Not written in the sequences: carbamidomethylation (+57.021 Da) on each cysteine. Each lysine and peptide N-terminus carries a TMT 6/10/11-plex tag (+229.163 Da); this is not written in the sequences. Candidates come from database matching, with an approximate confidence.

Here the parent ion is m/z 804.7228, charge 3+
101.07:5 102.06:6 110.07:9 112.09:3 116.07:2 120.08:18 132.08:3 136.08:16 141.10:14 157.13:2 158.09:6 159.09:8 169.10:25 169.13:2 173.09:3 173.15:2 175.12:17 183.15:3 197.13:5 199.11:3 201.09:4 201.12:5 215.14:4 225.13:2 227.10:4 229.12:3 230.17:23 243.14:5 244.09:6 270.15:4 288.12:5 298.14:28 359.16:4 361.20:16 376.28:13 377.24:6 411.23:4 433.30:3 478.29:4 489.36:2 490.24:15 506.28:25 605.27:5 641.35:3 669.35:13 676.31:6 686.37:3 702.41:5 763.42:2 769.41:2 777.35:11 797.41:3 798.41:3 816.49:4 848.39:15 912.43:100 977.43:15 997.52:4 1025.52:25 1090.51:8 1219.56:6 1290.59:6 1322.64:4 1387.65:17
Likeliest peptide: FEYQDIPAELQ[Deamidated]ATADEWR [very high, 99%]
Calculated monoisotopic mass: 2411.1484 Da
Mass error: -0.8 ppm
Backbone bonds with an ion: 17 of 17
Protein: Elongation factor G (fusA, Q0K611)
Protein positions: 202-219
Protein's organism: Cupriavidus necator
Observed mass: 2411.147 Da
Explained peaks: immonium Q 101.07 | immonium E 102.06 | immonium R-NH3 112.09 | immonium F 120.08 | immonium Y 136.08 | internal-PA-CO 141.10 | y(1)-NH3 158.09 | immonium W 159.09 | internal-PA 169.10 | internal-AT 173.09 | y(1) 175.12 | internal-AE 201.09 | internal-DI-CO 201.12 | internal-EL-CO 215.14 | internal-EL-H2O 225.13 | internal-DI 229.12 | cleaved tag 230.17 | internal-EL 243.14 | internal-QD 244.09 | internal-TAD 288.12 | internal-PAE 298.14 | internal-ATAD 359.16 | y(2) 361.20 | b(1) 377.24 | internal-IPAE 411.23 | a(2) 478.29 | y(3) 490.24 | b(2) 506.28 | y(4) 605.27 | a(3) 641.35 | b(3) 669.35 | y(5) 676.31 | a(4) 769.41 | y(6) 777.35 | b(4) 797.41 | y(7) 848.39 | b(5) 912.43 | y(8) 977.43 | a(6) 997.52 | b(6) 1025.52 | y(9) 1090.51 | y(10) 1219.56 | y(11) 1290.59 | b(9) 1322.64 | y(12) 1387.65

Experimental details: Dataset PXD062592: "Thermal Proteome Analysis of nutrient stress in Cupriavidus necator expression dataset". Sampled organism(s): Cupriavidus necator H16. The sample: strain: H16; material: cells. The enzyme used for digestion was trypsin. The instrument used was Q Exactive. Fragments with a clear isotope pattern were recalculated as singly charged ions.